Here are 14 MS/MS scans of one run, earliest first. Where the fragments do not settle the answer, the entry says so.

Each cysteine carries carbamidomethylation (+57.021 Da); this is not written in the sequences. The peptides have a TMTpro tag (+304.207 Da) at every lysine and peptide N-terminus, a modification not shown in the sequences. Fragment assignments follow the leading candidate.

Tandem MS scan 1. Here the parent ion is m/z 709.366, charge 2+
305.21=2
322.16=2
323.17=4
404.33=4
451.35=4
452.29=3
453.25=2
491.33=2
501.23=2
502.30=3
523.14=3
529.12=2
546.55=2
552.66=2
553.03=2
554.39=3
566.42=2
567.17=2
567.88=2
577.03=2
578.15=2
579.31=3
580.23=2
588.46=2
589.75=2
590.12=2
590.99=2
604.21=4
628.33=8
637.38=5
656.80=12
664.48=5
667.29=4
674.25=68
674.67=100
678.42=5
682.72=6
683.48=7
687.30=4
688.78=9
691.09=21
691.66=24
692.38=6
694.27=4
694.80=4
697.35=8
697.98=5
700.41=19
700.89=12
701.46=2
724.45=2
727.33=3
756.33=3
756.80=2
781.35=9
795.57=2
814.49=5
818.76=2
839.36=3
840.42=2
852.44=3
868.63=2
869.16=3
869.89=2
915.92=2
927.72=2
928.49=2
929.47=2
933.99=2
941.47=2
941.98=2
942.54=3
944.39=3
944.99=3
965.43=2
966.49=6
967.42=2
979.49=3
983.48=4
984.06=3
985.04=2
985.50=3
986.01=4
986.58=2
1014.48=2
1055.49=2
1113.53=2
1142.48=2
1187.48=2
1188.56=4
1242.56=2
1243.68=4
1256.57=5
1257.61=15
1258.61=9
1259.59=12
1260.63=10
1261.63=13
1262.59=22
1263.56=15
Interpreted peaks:
965.43	y9
566.42	b2 +FN
637.38	b3 +A
839.36	b5 +AM
692.38	y6-NH3
Suggested sequence: FNAAMSQSTR via the M+1 peak
Probability: 0.45
Alternatives: FNAAMSQ(deam)STR, 0.05
The 1 Da shift has two readings: isotope or deamidation.

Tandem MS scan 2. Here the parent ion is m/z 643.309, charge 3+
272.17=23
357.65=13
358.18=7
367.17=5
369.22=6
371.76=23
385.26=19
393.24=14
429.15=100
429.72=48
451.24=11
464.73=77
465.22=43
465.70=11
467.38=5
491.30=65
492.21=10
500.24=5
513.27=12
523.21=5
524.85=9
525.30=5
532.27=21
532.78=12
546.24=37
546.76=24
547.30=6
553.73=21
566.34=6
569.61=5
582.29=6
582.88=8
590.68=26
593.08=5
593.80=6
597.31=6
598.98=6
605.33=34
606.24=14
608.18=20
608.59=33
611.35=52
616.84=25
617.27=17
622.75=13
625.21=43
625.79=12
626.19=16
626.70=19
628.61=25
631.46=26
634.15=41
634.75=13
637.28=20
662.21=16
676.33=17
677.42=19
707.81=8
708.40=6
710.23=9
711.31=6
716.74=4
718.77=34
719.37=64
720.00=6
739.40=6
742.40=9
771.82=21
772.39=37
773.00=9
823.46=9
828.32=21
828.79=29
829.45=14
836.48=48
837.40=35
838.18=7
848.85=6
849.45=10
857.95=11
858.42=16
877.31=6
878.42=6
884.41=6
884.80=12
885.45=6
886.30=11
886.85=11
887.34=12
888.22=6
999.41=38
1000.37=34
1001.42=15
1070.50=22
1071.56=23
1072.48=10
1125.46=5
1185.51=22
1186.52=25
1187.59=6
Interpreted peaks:
272.17	y2 +PR
385.26	y3 +L
513.27	y4 +Q
676.33	y5 +Y
836.48	y6 +C
999.41	y7 +Y
500.24	y7(2+)
1070.50	y8 +A
1185.51	y9 +D
662.21	y10(2+) +H
718.77	y12(2+) +GG
491.30	b2 +AD
605.33	b4 +GG
742.40	b5 +H
371.76	b5(2+)
429.15	b6(2+) +D
464.73	b7(2+) +A
546.24	b8(2+) +Y
626.70	b9(2+) +C
707.81	b10(2+) +Y
771.82	b11(2+) +Q
828.79	b12(2+) +L
367.17	y3-H2O
637.28	precursor-H2O(3+)
492.21	b2+i
606.24	b4+i
Suggested sequence: ADGGHDAYCYQLPR via the M+1 peak
Probability: 0.99
Alternatives: none
PTMs: only the fixed ones
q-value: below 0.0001
From protein: Xaa-Pro aminopeptidase (KY5_7929, A0A291QN39)

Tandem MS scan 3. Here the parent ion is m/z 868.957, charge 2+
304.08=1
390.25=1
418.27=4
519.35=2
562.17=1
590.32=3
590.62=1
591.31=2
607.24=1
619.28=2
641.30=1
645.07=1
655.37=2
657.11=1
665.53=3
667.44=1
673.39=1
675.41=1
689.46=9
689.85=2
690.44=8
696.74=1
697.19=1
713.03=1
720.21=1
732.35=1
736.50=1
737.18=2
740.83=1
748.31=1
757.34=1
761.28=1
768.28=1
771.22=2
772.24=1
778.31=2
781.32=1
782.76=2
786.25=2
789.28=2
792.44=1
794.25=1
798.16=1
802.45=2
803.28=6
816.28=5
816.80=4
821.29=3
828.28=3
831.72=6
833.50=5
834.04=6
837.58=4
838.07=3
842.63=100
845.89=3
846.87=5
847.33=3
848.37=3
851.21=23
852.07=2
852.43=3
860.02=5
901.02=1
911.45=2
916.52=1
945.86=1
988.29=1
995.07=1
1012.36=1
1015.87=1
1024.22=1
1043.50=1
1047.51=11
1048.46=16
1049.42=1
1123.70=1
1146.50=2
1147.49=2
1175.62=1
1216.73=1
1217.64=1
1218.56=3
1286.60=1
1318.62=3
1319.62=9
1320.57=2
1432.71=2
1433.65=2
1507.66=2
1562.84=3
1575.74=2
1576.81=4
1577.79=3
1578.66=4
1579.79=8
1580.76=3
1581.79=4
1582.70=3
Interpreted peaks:
821.29	y7
1047.51	y9 +PE
1318.62	y12 +TAV
418.27	b1 +L
590.32	b3 +TA
689.46	b4 +V
803.28	y7-H2O
Suggested sequence: LTAVPESATEEER via the M+1 peak
Probability: 0.90
Alternatives: none
PTMs: only the fixed ones
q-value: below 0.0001
From protein: DUF7455 domain-containing protein (KY5_5955c, A0A291QHQ0)

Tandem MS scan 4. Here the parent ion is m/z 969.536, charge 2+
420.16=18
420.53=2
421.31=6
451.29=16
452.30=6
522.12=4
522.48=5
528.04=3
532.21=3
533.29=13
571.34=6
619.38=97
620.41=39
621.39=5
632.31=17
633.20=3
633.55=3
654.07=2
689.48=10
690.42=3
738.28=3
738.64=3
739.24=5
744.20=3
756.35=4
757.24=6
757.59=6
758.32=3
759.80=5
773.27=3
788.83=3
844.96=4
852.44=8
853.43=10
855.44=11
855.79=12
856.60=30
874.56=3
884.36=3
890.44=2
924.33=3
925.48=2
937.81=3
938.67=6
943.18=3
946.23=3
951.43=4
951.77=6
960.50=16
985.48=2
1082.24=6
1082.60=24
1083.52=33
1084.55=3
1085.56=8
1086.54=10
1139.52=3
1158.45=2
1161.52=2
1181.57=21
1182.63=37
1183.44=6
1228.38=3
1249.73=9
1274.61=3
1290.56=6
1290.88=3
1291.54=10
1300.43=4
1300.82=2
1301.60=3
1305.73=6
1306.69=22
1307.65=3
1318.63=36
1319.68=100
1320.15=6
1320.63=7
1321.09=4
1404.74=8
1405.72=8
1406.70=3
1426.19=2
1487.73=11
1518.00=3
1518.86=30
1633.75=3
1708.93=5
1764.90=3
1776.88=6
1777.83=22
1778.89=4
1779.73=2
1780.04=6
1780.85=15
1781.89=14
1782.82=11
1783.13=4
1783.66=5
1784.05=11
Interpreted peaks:
451.29	y1 +K
619.38	y3 +PA
756.35	y4 +H
855.44	y5 +V
1085.56	y7 +DD
1305.73	y9 +GY
1404.74	y10 +V
420.16	b1 +D
533.29	b2 +I
632.31	b3 +V
689.48	b4 +G
852.44	b5 +Y
1082.60	b7 +DD
1181.57	b8 +V
1318.63	b9 +H
452.30	y1+i
620.41	y3+i
633.20	b3+i
690.42	b4+i
1405.72	y10+i
Suggested sequence: DIVGYDDVHPAK via the M+1 peak
Probability: 0.99
Alternatives: none
PTMs: only the fixed ones
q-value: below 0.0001
From protein: Dipeptide-binding ABC transporter, periplasmic substrate-binding component (KY5_5211, A0A291QEU3)

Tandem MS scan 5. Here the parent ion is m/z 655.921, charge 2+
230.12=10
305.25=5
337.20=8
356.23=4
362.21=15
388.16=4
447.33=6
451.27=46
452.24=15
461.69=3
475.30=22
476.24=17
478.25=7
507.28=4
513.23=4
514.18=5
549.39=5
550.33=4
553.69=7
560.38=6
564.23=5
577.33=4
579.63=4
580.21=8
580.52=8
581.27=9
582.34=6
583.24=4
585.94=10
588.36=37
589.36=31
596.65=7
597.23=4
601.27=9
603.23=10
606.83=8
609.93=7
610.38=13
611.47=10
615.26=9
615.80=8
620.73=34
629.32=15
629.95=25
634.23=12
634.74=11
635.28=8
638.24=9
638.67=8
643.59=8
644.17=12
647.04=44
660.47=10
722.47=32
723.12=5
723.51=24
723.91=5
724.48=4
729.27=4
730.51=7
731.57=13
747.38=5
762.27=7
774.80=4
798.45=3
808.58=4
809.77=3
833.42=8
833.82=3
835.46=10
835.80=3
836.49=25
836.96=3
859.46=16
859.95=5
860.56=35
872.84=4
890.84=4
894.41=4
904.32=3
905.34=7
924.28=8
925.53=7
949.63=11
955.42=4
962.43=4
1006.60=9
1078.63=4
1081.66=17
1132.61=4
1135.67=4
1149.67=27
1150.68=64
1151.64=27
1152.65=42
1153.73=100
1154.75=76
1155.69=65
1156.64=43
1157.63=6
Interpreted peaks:
451.27	y1 +K
722.47	y4 +AAE
835.46	y5 +L
362.21	b1 +G
475.30	b2 +L
588.36	b3 +L
730.51	b5 +AA
859.46	b6 +E
447.33	a2
560.38	a3
452.24	y1+i
Suggested sequence: GLLAAEK via the M+1 peak
Probability: 0.40
Alternatives: none

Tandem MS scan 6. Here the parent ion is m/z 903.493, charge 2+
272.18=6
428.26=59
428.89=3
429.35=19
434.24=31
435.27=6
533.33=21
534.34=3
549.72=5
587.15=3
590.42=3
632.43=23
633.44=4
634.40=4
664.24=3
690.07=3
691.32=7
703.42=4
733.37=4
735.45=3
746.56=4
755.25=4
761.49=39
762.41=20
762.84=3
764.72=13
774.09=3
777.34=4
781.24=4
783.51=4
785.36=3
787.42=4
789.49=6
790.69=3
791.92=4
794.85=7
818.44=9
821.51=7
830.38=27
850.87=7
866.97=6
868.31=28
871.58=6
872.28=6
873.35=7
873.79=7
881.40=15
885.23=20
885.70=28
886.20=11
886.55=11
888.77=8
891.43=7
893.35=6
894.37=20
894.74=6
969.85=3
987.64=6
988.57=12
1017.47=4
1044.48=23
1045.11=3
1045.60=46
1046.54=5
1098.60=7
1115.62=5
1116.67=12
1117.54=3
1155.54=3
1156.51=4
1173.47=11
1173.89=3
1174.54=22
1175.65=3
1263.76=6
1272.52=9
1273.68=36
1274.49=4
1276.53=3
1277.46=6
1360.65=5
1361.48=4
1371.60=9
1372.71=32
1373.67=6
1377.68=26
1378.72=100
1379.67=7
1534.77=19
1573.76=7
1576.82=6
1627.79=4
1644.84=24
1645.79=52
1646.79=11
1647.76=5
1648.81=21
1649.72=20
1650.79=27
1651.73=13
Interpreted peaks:
272.18	y2 +PR
428.26	y4 +GV
789.49	y7 +VFD
987.64	y9 +PT
1044.48	y10 +G
1173.47	y11 +E
1272.52	y12 +V
1371.60	y13 +V
434.24	b1 +E
533.33	b2 +V
632.43	b3 +V
761.49	b4 +E
818.44	b5 +G
1115.62	b8 +PTV
1377.68	b10 +FD
873.35	y8-NH3
1155.54	y11-H2O
1156.51	y11-NH3
733.37	a4
988.57	a7
435.27	b1+i
534.34	b2+i
633.44	b3+i
762.41	b4+i
Suggested sequence: EVVEGPTVFDGVPR via the M+1 peak
Probability: 0.99
Alternatives: none
PTMs: only the fixed ones
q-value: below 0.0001
From protein: Amidohydrolase-related domain-containing protein (KY5_0294c, A0A291Q146)

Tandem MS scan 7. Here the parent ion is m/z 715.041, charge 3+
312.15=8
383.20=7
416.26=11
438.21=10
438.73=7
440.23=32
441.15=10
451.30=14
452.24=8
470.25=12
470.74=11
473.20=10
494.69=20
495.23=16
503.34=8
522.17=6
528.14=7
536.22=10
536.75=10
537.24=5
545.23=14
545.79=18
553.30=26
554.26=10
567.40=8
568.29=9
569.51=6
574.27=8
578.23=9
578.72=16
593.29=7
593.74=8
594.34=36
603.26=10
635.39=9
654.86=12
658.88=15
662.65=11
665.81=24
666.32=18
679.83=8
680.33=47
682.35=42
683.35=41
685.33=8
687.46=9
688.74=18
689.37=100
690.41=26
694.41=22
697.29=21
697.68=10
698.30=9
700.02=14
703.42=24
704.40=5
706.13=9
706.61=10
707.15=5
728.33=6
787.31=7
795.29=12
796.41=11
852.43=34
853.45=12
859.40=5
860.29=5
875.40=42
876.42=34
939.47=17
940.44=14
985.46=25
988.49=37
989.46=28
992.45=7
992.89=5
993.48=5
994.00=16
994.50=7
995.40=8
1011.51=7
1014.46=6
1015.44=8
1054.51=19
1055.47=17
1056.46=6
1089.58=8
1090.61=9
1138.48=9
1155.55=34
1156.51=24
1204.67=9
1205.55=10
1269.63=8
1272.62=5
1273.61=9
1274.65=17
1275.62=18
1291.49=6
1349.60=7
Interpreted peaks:
312.15	y2 +HR
383.20	y3 +A
440.23	y4 +G
553.30	y5 +L
682.35	y6 +E
795.29	y7 +I
939.47	y9 +SG
470.25	y9(2+)
1054.51	y10 +D
1155.55	y11 +T
578.23	y11(2+)
728.33	y13(2+) +WL
473.20	b2 +PA
574.27	b3 +T
689.37	b4 +D
875.40	b5 +W
988.49	b6 +L
1089.58	b7 +T
1204.67	b8 +D
603.26	b8(2+)
1291.49	b9 +S
985.46	b16(2+)
593.74	b8-H2O(2+)
1273.61	b9-H2O
665.81	b10-H2O(2+)
852.43	y8 or b13(2+)
441.15	y4+i
554.26	y5+i
690.41	b4+i
989.46	b6+i
1156.51	y11+i
Suggested sequence: PATDWLTDSGIELGAHR
Probability: 0.99
Alternatives: none
PTMs: only the fixed ones
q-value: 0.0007
From protein: Ferredoxin reductase (KY5_2089c, A0A291Q6J7)

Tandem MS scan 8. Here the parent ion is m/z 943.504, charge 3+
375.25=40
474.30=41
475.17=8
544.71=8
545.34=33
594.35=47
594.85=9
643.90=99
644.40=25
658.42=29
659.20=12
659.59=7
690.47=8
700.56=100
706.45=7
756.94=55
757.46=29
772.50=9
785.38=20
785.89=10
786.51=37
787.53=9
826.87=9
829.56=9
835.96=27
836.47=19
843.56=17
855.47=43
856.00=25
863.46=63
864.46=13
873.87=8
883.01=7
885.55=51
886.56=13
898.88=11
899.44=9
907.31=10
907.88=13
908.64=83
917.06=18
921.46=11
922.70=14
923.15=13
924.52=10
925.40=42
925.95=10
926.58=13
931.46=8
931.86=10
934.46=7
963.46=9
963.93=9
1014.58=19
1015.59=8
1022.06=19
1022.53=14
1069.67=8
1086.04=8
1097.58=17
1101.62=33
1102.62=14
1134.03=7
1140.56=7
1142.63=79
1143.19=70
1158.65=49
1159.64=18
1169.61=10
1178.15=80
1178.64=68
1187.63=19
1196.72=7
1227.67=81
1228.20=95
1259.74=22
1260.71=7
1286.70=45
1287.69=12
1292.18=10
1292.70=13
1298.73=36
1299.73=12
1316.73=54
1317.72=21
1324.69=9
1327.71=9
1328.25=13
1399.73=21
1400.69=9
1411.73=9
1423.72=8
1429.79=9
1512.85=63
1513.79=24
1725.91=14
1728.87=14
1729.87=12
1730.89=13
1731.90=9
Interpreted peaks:
375.25	y3 +EAR
474.30	y4 +V
545.34	y5 +A
658.42	y6 +L
786.51	y7 +Q
885.55	y8 +V
1014.58	y9 +E
1101.62	y10 +S
1158.65	y11 +G
1259.74	y12 +T
1316.73	y13 +G
1429.79	y14 +I
863.46	b6
544.71	b8(2+) +PQ
1187.63	b9 +V
1286.70	b10 +V
1399.73	b11 +L
700.56	b11(2+)
1512.85	b12 +I
756.94	b12(2+)
785.38	b13(2+) +G
835.96	b14(2+) +T
1022.06	b18(2+)
1086.04	b19(2+) +Q
1142.63	b20(2+) +L
1178.15	b21(2+) +A
1227.67	b22(2+) +V
1292.18	b23(2+) +E
1327.71	b24(2+) +A
1140.56	y11-H2O
855.47	b15-H2O(2+)
475.17	y4+i
787.53	y7+i
886.56	y8+i
1015.59	y9+i
1102.62	y10+i
1260.71	y12+i
1287.69	b10+i
1317.72	y13+i
1400.69	b11+i
1513.79	b12+i
Suggested sequence: EADGGEPQVVLIGTGSEVQLAVEAR
Probability: 0.99
Alternatives: none
PTMs: only the fixed ones
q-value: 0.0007
From protein: Transketolase (KY5_1859, A0A291Q5W8)

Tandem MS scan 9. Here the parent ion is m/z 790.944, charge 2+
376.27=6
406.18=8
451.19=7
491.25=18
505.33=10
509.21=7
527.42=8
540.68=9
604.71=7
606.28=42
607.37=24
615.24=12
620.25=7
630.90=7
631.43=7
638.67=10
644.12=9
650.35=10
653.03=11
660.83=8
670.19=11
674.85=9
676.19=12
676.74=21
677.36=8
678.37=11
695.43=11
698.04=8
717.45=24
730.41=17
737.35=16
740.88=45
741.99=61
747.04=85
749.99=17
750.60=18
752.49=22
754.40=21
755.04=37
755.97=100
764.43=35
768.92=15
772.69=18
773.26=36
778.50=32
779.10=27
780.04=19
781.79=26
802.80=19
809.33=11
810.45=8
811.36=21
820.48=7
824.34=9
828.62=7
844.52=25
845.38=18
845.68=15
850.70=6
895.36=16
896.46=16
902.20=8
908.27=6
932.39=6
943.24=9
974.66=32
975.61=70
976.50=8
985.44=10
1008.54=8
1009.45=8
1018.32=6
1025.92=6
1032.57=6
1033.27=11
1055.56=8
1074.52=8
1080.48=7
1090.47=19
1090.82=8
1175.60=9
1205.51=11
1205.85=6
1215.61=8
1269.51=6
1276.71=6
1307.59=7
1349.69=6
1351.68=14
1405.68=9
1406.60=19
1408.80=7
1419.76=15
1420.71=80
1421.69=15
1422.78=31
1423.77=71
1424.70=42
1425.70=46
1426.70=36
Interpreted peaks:
974.66	y10
376.27	b1 +A
491.25	b2 +D
606.28	b3 +D
824.34	b5 +FA
895.36	b6 +A
1008.54	b7 +I
1405.68	b12
Suggested sequence: ADDFAAIAGAVVR via the M+1 peak
Probability: 0.30
Alternatives: AQEHGM(ox)RK, 0.05
Different peptides fit this precursor.

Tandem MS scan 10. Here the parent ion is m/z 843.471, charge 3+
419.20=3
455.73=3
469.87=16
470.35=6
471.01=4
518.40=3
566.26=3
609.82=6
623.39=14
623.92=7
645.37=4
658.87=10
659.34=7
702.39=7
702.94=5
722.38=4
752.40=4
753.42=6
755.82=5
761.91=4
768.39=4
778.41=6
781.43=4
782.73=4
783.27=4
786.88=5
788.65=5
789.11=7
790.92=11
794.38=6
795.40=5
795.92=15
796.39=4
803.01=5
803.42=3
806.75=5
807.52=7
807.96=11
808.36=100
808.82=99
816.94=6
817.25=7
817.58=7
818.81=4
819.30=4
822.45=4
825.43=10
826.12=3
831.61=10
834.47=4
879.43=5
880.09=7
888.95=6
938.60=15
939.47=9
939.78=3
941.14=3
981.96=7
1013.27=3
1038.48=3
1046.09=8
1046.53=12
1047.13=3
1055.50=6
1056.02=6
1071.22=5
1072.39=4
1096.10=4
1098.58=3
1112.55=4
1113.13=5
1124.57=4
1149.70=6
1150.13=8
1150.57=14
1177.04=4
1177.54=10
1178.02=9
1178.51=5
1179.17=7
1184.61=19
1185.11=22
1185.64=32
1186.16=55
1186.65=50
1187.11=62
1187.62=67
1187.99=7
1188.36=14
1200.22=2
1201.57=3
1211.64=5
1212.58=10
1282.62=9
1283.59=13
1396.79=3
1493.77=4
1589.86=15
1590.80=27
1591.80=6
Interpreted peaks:
566.26	y4
752.40	y5 +W
938.60	y7 +SV
469.87	y7(2+)
1124.57	y8 +W
1211.64	y9 +S
1282.62	y10 +A
1589.86	y13 +PPL
702.94	b8(2+)
1590.80	b9 +W
1096.10	b14(2+)
1177.54	b15(2+) +Y
1591.80	b9+i
Suggested sequence: N(deam)SKPPLASWSVWEVYR
Probability: 0.65
Alternatives: NSKPPLASWSVWEVYR via the M+1 peak, 0.25
The 1 Da shift has two readings: isotope or deamidation.
From protein: Isomerase (KY5_7846c, A0A291QMZ6)

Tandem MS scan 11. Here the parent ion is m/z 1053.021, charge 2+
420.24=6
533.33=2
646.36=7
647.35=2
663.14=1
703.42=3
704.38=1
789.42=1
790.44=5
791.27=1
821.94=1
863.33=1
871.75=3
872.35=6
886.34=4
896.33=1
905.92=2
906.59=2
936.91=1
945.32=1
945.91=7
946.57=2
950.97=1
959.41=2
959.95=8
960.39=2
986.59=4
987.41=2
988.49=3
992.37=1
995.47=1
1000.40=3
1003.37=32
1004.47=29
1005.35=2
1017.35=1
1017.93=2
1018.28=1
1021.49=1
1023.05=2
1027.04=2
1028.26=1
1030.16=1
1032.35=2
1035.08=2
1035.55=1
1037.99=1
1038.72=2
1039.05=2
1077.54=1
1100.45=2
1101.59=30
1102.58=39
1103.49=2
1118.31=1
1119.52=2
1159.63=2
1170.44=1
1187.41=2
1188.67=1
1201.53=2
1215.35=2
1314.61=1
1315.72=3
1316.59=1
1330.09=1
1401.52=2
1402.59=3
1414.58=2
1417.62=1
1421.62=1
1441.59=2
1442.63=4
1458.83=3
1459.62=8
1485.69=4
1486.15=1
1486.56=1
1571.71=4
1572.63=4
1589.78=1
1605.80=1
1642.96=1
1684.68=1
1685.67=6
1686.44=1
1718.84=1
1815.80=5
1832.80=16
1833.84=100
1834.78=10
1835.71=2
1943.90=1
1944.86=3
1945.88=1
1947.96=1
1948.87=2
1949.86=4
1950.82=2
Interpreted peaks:
1003.37	y9
1571.71	y14
420.24	b1 +D
646.36	b3 +LL
703.42	b4 +G
986.59	b6 +PW
1101.59	b7 +D
1832.80	b14
1815.80	b14-NH3
647.35	b3+i
704.38	b4+i
987.41	b6+i
1572.63	y14+i
Suggested sequence: DLLGPWDGPGEEFDPR via the M+1 peak
Probability: 0.98
Alternatives: none
PTMs: only the fixed ones
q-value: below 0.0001
From protein: Superfamily II DNA and RNA helicase (KY5_6042, A0A291QGX1)

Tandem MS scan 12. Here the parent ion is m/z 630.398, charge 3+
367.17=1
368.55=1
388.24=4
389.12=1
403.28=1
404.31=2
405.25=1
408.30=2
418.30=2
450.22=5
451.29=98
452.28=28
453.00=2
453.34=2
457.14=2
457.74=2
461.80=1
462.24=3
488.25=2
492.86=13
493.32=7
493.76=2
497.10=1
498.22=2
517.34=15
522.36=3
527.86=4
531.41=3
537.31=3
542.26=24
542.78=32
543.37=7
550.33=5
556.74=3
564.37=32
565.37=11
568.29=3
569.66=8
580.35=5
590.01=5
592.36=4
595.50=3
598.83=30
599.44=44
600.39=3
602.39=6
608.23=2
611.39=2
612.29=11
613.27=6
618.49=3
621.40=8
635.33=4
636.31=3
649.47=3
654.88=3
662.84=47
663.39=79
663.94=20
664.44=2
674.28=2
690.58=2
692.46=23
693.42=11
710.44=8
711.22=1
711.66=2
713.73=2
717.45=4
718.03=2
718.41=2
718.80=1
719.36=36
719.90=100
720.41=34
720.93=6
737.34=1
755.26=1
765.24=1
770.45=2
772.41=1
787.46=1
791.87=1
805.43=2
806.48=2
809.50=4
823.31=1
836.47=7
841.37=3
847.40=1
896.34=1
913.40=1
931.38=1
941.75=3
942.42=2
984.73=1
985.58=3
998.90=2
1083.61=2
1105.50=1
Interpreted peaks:
451.29	y1 +K
564.37	y2 +L
635.33	y3 +A
692.46	y4 +G
805.43	y5 +L
453.00	y6(2+) +V
717.45	b4
492.86	b7(2+) +PVA
542.78	b8(2+) +V
598.83	b9(2+) +L
663.39	b11(2+) +GA
719.90	b12(2+) +L
710.44	b12-H2O(2+)
452.28	y1+i
565.37	y2+i
693.42	y4+i
Suggested sequence: SPEVPVAVLGALK via the M+1 peak
Probability: 0.99
Alternatives: none
PTMs: only the fixed ones
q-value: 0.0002
From protein: Siderophore biosynthesis non-ribosomal peptide synthetase modules, Bacillibactin synthetase component F (KY5_0656c, A0A291Q2H8)

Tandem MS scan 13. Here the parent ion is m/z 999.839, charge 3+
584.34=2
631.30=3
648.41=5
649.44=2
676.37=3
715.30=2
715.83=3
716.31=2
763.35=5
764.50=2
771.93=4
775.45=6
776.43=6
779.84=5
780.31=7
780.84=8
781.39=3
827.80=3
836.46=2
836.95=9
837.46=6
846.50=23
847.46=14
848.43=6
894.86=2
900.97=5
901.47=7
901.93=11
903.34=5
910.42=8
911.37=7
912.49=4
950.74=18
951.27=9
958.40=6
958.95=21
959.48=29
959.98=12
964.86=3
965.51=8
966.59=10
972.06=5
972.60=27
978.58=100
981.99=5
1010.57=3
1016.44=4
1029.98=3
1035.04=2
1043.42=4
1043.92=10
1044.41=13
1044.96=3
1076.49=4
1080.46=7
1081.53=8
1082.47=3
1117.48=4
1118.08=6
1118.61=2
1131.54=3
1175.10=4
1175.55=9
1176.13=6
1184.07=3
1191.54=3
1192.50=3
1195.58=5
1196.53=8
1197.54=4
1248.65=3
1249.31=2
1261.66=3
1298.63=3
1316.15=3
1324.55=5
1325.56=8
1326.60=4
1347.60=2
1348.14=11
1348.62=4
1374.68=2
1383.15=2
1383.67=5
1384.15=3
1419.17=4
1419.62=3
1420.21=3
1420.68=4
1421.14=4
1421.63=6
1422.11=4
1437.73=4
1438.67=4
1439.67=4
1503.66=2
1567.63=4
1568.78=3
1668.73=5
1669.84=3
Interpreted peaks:
763.35	y7
910.42	y8 +F
1080.46	y10 +AV
1195.58	y11 +D
1324.55	y12 +E
1437.73	y13 +L
676.37	b3 +GQW
775.45	b4 +V
846.50	b5 +A
1191.54	b8 +FPT
958.95	b14(2+)
1043.92	b16(2+) +AV
965.51	a6
764.50	y7+i
847.46	b5+i
1438.67	y13+i
Suggested sequence: GQWVAFPTHTELEDAVFDM(ox)VVAGR via the M+2 peak
Probability: 0.80
Alternatives: GQ(deam)WVAFPTHTELEDAVFDM(ox)VVAGR via the M+1 peak, 0.10
The 1 Da shift has two readings: isotope or deamidation.
From protein: Polyribonucleotide nucleotidyltransferase (pnp, A0ABY3WHJ1)

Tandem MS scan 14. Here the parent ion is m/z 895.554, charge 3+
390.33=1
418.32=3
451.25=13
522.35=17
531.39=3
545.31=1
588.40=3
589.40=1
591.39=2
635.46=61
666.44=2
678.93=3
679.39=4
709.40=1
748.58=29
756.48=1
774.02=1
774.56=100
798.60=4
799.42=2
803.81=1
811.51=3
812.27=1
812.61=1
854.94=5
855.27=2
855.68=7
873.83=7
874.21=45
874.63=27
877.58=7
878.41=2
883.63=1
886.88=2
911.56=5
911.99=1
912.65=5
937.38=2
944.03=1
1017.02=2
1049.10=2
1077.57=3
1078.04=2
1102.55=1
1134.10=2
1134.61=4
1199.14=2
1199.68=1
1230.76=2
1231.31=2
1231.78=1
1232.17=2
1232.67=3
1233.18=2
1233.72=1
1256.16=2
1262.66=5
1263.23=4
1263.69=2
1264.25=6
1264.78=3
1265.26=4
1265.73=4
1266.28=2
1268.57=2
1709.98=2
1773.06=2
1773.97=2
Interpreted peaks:
811.51	y7
679.39	y9(2+) +IK
1773.06	y13
1077.57	y17(2+)
418.32	b1 +L
531.39	b2 +L
588.40	b3 +G
798.60	b5 +PL
911.56	b6 +I
589.40	b3+i
799.42	b5+i
1773.97	y13+i
Suggested sequence: LLGPLIPGM(ox)DIKPLIAELR via the M+1 peak
Probability: 0.85
Alternatives: none
PTMs: oxidation on M9
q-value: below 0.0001
From protein: Ubiquinone biosynthesis monooxygenase UbiB (KY5_5313c, A0A291QF47)

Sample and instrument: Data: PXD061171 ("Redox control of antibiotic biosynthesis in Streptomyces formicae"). The material is from Streptomyces formicae. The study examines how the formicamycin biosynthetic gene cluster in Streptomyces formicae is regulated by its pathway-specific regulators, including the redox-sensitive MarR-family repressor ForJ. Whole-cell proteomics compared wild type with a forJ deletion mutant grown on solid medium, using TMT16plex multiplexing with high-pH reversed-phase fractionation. Sample details: material: whole-cell biomass; medium: SFM agar; time: 5 days growth. The proteins underwent trypsin digestion. Instrument: Orbitrap Eclipse (fragmentation by CID). Fragments were measured at unit resolution, so match them within 0.5 m/z.